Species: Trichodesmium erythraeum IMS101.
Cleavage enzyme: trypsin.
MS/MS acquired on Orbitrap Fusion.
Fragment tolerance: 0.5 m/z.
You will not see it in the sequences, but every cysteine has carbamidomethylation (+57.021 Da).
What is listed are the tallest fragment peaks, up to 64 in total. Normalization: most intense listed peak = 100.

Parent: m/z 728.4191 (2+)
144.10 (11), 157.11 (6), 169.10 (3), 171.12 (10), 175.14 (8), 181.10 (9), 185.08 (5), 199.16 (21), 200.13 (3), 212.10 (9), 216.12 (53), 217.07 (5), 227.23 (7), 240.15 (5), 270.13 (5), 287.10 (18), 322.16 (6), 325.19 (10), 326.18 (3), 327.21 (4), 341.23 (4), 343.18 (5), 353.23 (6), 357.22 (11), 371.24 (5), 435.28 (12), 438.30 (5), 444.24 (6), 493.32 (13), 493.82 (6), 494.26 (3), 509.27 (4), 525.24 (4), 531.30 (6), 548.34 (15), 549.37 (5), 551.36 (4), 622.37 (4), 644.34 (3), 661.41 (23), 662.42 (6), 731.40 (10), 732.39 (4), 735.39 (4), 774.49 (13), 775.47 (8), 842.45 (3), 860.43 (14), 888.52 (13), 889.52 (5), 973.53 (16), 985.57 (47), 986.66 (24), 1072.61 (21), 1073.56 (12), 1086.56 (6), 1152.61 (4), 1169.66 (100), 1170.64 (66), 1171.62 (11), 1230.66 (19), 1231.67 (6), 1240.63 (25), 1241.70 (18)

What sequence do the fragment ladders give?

At charge 2+, a precursor m/z of 728.4191 gives a neutral mass of 1454.824 Da.

y series, reading in from the C-terminus, initial value water plus a proton (19.018):
y1 175.14: +156.12 = R
y2 322.16: +147.02 = F
y3 435.28: +113.12 = L/I
y4 548.34: +113.06 = L/I
y5 661.41: +113.07 = L/I
y6 774.49: +113.08 = L/I
y7 888.52: +114.03 = N
y8 985.57: +97.05 = P
y9 1072.61: +87.04 = S
y10 1169.66: +97.05 = P
y11 1240.63: +70.97 = A
Gap between the last y ion and the whole peptide (MH+): 215.20 = a gap consistent with K/Q + S, or N + T

b ions read from the N-terminal end; the starting point is a proton (1.007):
b2 216.12: +215.11 = a gap consistent with K/Q + S, or N + T
b3 287.10: +70.98 = A

Partial sequence: [215.11 Da]APSPNLLLLFR. Read L as L or I.

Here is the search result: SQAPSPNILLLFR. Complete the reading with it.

215.11 = SQ (calculated 215.091)
The whole peptide comes to 1454.825 Da, against 1454.824 measured.

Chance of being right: 0.99
Assignments: {"157.11": "y1-H2O", "175.14": "y1", "199.16": "b2-NH3", "216.12": "b2", "270.13": "b3-NH3", "287.10": "b3", "322.16": "y2", "435.28": "y3", "493.32": "y8++", "531.30": "y4-NH3", "548.34": "y4", "549.37": "y4 iso1", "551.36": "b6-NH3", "644.34": "y5-NH3", "661.41": "y5", "662.42": "y5 iso1", "774.49": "y6", "775.47": "y6 iso1", "888.52": "y7", "889.52": "y7 iso1", "985.57": "y8", "986.66": "y8 iso1", "1072.61": "y9", "1073.56": "y9 iso1", "1152.61": "y10-NH3", "1169.66": "y10", "1170.64": "y10 iso1", "1240.63": "y11", "1241.70": "y11 iso1"}